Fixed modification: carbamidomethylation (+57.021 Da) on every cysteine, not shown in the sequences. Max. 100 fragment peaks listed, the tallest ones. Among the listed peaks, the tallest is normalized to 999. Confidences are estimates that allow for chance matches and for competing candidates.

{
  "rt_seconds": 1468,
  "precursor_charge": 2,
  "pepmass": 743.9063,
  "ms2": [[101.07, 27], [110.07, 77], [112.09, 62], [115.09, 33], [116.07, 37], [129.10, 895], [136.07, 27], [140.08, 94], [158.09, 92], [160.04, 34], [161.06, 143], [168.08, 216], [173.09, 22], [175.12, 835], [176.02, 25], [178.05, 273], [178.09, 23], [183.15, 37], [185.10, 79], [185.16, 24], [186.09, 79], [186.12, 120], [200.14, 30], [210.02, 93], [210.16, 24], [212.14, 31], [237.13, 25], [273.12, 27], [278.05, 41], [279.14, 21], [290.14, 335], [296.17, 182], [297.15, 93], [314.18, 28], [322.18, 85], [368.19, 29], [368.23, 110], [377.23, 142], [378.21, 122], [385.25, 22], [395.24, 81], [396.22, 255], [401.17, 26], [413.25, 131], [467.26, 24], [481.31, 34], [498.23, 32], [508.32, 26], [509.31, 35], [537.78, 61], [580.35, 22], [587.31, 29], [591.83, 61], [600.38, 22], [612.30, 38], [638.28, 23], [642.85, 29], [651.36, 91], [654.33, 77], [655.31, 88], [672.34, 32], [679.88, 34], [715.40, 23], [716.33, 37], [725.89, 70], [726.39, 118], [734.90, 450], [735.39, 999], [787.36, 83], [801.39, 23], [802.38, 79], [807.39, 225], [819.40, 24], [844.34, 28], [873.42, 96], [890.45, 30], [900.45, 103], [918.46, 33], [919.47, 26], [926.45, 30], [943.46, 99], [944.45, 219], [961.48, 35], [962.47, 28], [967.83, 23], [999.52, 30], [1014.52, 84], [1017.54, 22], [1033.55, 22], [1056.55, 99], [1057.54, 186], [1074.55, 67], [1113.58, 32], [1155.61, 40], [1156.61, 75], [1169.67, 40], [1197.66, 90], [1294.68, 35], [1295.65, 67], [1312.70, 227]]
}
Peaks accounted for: 175.12 -> y1 +R | 290.14 -> y2 +D | 672.34 -> y5 +PRE | 819.40 -> y6 +F | 890.45 -> y7 +A | 961.48 -> y8 +A | 1074.55 -> y9 +I | 537.78 -> y9 2+ | 587.31 -> y10 2+ +V | 651.36 -> y11 2+ +K | 679.88 -> y12 2+ +G | 186.09 -> b2 +QG | 314.18 -> b3 +K | 413.25 -> b4 +V | 1197.66 -> b11 | 1312.70 -> b12 +D | 273.12 -> y2-NH3 | 401.17 -> y3-H2O | 654.33 -> y5-H2O | 655.31 -> y5-NH3 | 801.39 -> y6-H2O | 802.38 -> y6-NH3 | 873.42 -> y7-NH3 | 943.46 -> y8-H2O | 944.45 -> y8-NH3 | 1056.55 -> y9-H2O | 1057.54 -> y9-NH3 | 1155.61 -> y10-H2O | 1156.61 -> y10-NH3 | 642.85 -> y11-NH3 2+ | 168.08 -> b2-H2O | 296.17 -> b3-H2O | 297.15 -> b3-NH3 | 395.24 -> b4-H2O | 396.22 -> b4-NH3 | 508.32 -> b5-H2O | 509.31 -> b5-NH3 | 580.35 -> b6-NH3 | 1294.68 -> b12-H2O | 1295.65 -> b12-NH3 | 101.07 -> a1 | 158.09 -> a2 | 385.25 -> a4 | 1169.67 -> a11 | 734.90 -> prec-H2O 2+ | 735.39 -> prec-NH3 2+ | 186.12 -> GK internal | 498.23 -> PRED internal | 112.09 -> Imm-R-NH3
Proposed sequence: QGKVIAAFPREDR
Match confidence: confident
Calculated mass: 1485.8052 Da
Precursor mass error: -4.8 ppm
Intensity explained: 62%
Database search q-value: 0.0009
Protein match: Large ribosomal subunit protein uL24 (rplX, Q9L0C9)
Species: Streptomyces coelicolor
Order taken from the database: P9-E11

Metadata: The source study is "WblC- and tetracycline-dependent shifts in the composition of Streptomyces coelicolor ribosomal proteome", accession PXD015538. The sample was prepared from Streptomyces coelicolor A3(2). The study tests whether the antibiotic-responsive transcription factor WblC (WhiB7) changes the protein composition of ribosomes during tetracycline stress in Streptomyces coelicolor. 70S ribosome fractions from untreated wild type, tetracycline-treated wild type and tetracycline-treated ΔwblC cells were compared by label-free quantitative proteomics. Experimental condition: strain: A3(2); material: 70S ribosome fraction; genotype: wblC deletion mutant; treatment: tetracycline; dose: 0.25 µg/ml; time: 2 h. The protease here was trypsin. Data were collected with HCD fragmentation on Q Exactive.